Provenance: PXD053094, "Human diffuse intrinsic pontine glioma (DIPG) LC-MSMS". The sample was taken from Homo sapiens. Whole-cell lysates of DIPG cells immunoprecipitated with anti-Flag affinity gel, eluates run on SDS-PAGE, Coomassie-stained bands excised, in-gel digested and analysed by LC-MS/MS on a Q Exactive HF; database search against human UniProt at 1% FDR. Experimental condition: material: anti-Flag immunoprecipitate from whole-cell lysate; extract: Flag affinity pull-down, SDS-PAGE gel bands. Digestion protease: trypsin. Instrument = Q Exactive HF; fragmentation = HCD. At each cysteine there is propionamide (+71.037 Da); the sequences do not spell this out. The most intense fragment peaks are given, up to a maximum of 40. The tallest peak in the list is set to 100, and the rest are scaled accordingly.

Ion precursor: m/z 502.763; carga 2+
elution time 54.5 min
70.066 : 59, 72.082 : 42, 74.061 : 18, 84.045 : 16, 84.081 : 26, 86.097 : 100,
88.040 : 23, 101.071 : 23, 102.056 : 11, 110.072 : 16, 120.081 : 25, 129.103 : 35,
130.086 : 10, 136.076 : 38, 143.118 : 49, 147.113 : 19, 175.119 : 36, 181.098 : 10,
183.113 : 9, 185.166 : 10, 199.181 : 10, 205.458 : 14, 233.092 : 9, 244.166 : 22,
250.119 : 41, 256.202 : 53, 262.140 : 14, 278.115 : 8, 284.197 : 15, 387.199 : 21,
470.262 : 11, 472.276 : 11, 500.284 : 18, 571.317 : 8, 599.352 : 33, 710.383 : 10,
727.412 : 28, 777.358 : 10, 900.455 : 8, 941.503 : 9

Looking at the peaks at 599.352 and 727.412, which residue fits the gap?
Gap: 128.060 | Match: glutamine (Q) | Residue mass: 128.059

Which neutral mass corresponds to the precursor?
The value is 1003.511 Da, the product of (m/z − 1.00728) and 2.

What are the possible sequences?
NYQVLPDR 0.99

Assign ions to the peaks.
imm(L/I): 86.097
imm(P): 70.066
imm(V): 72.082
a2: 250.119
imm(Y): 136.076
y1: 175.119
y5: 599.352
y6: 727.412
imm(Q): 101.071
imm(D): 88.040
y3: 387.199
y4: 500.284
imm(Q-NH3): 84.045
y6-NH3: 710.383
b2: 278.115

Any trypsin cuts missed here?
It has none.

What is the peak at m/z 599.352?
The signal at m/z 599.352 is annotated y5: the last 5 residues (VLPDR), charge 1+.

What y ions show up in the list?
y1, y3, y4, y5 and y6.